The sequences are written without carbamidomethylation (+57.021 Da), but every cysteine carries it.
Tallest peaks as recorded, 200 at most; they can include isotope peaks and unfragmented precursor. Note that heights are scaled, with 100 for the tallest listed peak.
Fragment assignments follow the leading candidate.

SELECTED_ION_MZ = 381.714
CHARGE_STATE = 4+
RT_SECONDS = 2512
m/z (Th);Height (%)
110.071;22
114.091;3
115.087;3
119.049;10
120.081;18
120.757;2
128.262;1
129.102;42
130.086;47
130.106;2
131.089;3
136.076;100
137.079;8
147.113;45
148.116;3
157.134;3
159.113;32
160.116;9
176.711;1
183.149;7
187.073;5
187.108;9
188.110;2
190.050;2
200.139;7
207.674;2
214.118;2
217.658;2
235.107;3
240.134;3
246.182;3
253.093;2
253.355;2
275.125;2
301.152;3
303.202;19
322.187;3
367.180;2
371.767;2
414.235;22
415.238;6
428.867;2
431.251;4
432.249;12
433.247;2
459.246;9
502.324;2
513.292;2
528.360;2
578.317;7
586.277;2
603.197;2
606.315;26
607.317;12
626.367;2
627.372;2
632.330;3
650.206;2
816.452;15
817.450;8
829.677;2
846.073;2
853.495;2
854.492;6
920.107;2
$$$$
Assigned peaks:
- 147.11: y1 +K
- 246.18: y2 +V
- 303.20: y3 +G
- 432.25: y4 +E
- 322.19: b3 +ALH
- 459.25: b4 +H
- 606.32: b5 +F
- 816.45: b7 +PL
- 129.10: y1-H2O
- 130.09: y1-NH3
- 414.24: y4-H2O
- 157.13: a2
- 431.25: a4
- 578.32: a5
- 187.07: int(EG)
- 275.13: int(HH)
- 110.07: imm(H)
- 120.08: imm(F)
- 136.08: imm(Y)
- 130.11: y1-H2O+i
- 131.09: y1-NH3+i
- 137.08: imm(Y)+i
- 148.12: y1+i
- 415.24: y4-H2O+i
- 433.25: y4+i
- 607.32: b5+i
- 817.45: b7+i
Best hit: ALHHFPLYIEGVK (confidence 99%)
PTMs: none | Explained intensity: 76% | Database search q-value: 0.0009 | Protein match: Large ribosomal subunit protein uL15 (rplO, P56040) | Observed mass: 1522.827 Da

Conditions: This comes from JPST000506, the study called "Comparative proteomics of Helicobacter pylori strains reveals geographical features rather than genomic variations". Sample details: organism: Helicobacter pylori. The digest was prepared with trypsin.